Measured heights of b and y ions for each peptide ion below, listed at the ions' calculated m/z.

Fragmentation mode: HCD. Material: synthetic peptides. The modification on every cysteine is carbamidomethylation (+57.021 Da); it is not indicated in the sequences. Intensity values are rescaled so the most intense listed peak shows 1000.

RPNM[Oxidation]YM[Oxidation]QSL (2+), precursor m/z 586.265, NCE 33
132.102 [344] = y1
219.134 [524] = y2
254.161 [302] = b2
258.123 [168] = b4^2
339.655 [252] = b5^2
347.193 [83] = y3
368.204 [116] = b3
413.173 [345] = b6^2
477.202 [146] = b7^2
494.228 [34] = y4
515.240 [593] = b4
520.718 [213] = b8^2
678.303 [921] = b5
825.338 [1000] = b6
953.397 [397] = b7
1040.429 [128] = b8

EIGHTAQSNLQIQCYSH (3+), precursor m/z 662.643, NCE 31
156.077 [677] = y1
243.109 [484] = y2
243.134 [65] = b2
347.634 [82] = y5^2
369.182 [55] = b7^2
404.176 [122] = y6^2
406.172 [379] = y3
437.214 [109] = b4
469.720 [157] = b9^2
526.262 [235] = b10^2
538.262 [141] = b5
566.203 [671] = y4
590.291 [47] = b11^2
609.299 [191] = b6
694.261 [463] = y5
737.358 [312] = b7
807.345 [1000] = y6
824.390 [190] = b8
935.404 [241] = y7
938.433 [646] = b9
1048.488 [123] = y8
1051.517 [253] = b10
1162.531 [93] = y9
1179.575 [139] = b11

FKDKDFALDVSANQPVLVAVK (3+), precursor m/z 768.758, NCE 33
147.113 [198] = y1
159.113 [23] = y3^2
246.181 [92] = y2
276.171 [87] = b2
317.218 [328] = y3
363.250 [106] = y7^2
391.198 [63] = b3
416.287 [182] = y4
426.716 [42] = b7^2
483.258 [49] = b8^2
519.293 [54] = b4
529.371 [200] = y5
540.772 [353] = b9^2
590.306 [96] = b10^2
628.439 [72] = y6
633.822 [64] = b11^2
634.320 [101] = b5
669.340 [25] = b12^2
725.492 [1000] = y7
726.362 [48] = b13^2
781.388 [93] = b6
790.391 [57] = b14^2
852.425 [148] = b7
853.551 [75] = y8
965.509 [190] = b8
967.594 [203] = y9
1038.631 [107] = y10
1080.536 [219] = b9
1125.663 [191] = y11
1179.604 [102] = b10
1266.636 [34] = b11
1337.674 [53] = b12

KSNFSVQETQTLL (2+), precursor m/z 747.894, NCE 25
132.102 [32] = y1
216.134 [19] = b2
245.186 [385] = y2
330.177 [44] = b3
346.234 [141] = y3
460.727 [36] = b8^2
474.292 [70] = y4
477.246 [158] = b4
511.251 [90] = b9^2
564.278 [95] = b5
625.804 [1000] = b11^2
663.346 [401] = b6
682.346 [216] = b12^2
704.383 [18] = y6
791.405 [199] = b7
832.441 [99] = y7
920.447 [267] = b8
931.509 [23] = y8
1021.495 [198] = b9
1149.553 [288] = b10
1250.601 [292] = b11
1363.685 [27] = b12

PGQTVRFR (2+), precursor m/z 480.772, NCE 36
155.081 [466] = b2
175.119 [1000] = y1
283.140 [418] = b3
322.187 [275] = y2
339.706 [86] = y5^2
384.188 [101] = b4
403.735 [130] = y6^2
432.246 [394] = y7^2
478.288 [76] = y3
483.256 [42] = b5
577.357 [81] = y4
639.357 [245] = b6
678.405 [178] = y5
786.426 [197] = b7
806.463 [76] = y6
863.485 [294] = y7

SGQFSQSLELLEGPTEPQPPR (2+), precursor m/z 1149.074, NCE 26
175.119 [14] = y1
272.172 [16] = y2
273.119 [103] = b3
369.224 [409] = y3
420.188 [57] = b4
497.283 [13] = y4
507.220 [40] = b5
594.336 [556] = y5
635.278 [99] = b6
722.310 [76] = b7
723.378 [65] = y6
824.426 [18] = y7
835.394 [69] = b8
921.479 [347] = y8
964.437 [160] = b9
978.500 [1000] = y9
1077.521 [217] = b10
1107.543 [638] = y10
1190.605 [128] = b11
1220.627 [421] = y11
1319.648 [158] = b12
1333.711 [300] = y12
1376.669 [62] = b13
1462.754 [260] = y13
1575.838 [106] = y14
1662.870 [128] = y15
1703.812 [21] = b16
1790.928 [22] = y16
1877.960 [40] = y17

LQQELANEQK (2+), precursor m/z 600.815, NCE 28
147.113 [123] = y1
242.150 [688] = b2
370.208 [108] = b3
480.243 [86] = y8^2
499.251 [92] = b4
518.257 [191] = y4
544.273 [147] = y9^2
589.294 [285] = y5
683.372 [104] = b6
702.378 [264] = y6
797.415 [101] = b7
831.421 [266] = y7
959.479 [1000] = y8

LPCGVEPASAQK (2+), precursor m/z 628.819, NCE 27
147.113 [97] = y1
211.144 [86] = b2
275.171 [32] = y2
346.208 [24] = y3
371.175 [70] = b3
523.750 [130] = y10^2
527.265 [61] = b5
572.277 [1000] = y11^2
601.330 [164] = y6
656.307 [77] = b6
730.373 [98] = y7
829.441 [89] = y8
886.463 [131] = y9
1046.494 [159] = y10
1110.525 [28] = b11

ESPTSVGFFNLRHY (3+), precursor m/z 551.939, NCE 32
182.081 [186] = y1
217.082 [120] = b2
238.124 [10] = y3^2
294.666 [12] = y4^2
319.140 [261] = y2
351.688 [67] = y5^2
425.222 [271] = y6^2
475.241 [284] = y3
498.756 [188] = y7^2
527.267 [1000] = y8^2
576.801 [543] = y9^2
588.325 [245] = y4
620.317 [859] = y10^2
670.841 [794] = y11^2
702.368 [636] = y5
719.367 [339] = y12^2
849.437 [704] = y6
996.505 [208] = y7
1053.526 [829] = y8
1152.595 [126] = y9
1239.627 [132] = y10
1340.675 [46] = y11

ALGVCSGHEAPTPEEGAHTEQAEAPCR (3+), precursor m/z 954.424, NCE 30
175.119 [124] = y1
185.128 [130] = b2
242.150 [307] = b3
341.218 [48] = b4
432.202 [281] = y3
501.249 [63] = b5
503.239 [421] = y4
590.774 [188] = b12^2
599.767 [411] = y10^2
632.282 [153] = y5
663.796 [167] = y12^2
703.319 [188] = y6
728.318 [133] = y13^2
782.361 [253] = b8
792.839 [38] = y14^2
831.378 [237] = y7
832.373 [191] = b17^2
841.365 [1000] = y15^2
891.889 [126] = y16^2
900.902 [209] = b18^2
911.404 [399] = b9
940.416 [540] = y17^2
951.426 [125] = b19^2
960.420 [420] = y8
975.934 [359] = y18^2
982.441 [427] = b10
1040.455 [138] = y19^2
1061.468 [645] = y9
1079.494 [116] = b11
1079.977 [51] = b21^2
1108.985 [206] = y20^2
1115.495 [38] = b22^2
1137.496 [143] = y21^2
1180.016 [56] = b23^2
1180.542 [323] = b12
1181.012 [206] = y22^2
1198.527 [264] = y10
1215.535 [111] = b24^2
1261.027 [185] = y23^2
1326.586 [116] = y12
1339.072 [64] = y25^2
1663.738 [108] = b17
1681.724 [58] = y15